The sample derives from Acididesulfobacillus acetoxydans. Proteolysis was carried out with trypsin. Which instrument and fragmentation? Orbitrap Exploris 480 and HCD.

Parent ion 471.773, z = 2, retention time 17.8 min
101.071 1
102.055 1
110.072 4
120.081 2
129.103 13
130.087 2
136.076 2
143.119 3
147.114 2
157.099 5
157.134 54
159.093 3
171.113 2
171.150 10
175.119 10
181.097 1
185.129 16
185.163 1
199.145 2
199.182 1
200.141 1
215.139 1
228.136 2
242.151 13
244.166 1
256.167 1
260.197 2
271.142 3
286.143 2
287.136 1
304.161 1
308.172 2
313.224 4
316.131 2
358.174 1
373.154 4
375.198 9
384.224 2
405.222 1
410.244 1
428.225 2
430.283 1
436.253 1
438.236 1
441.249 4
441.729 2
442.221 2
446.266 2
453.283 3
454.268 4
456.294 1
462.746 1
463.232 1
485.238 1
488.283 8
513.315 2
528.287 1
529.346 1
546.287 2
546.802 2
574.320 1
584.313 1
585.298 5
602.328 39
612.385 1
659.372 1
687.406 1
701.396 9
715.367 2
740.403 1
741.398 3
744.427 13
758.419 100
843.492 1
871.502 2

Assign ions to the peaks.
  175.12 y1 +R
  304.16 y2 +E
  375.20 y3 +A
  488.28 y4 +L
  602.33 y5 +N
  701.40 y6 +V
  758.42 y7 +G
  871.50 y8 +L
  436.25 y8²⁺
  185.13 b2 +AL
  242.15 b3 +G
  287.14 y2-NH3
  358.17 y3-NH3
  584.31 y5-H2O
  585.30 y5-NH3
  740.40 y7-H2O
  741.40 y7-NH3
  438.24 b5-NH3
  157.13 a2
  129.10 int. GV-CO
  143.12 int. LG-CO
  157.10 int. GV
  171.11 int. LG
  200.14 int. NL-CO
  228.14 int. NL
  271.14 int. GVN
  384.22 int. LGVN
  102.06 imm. E

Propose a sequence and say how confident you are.
ALGVNLAER
Confidence: firm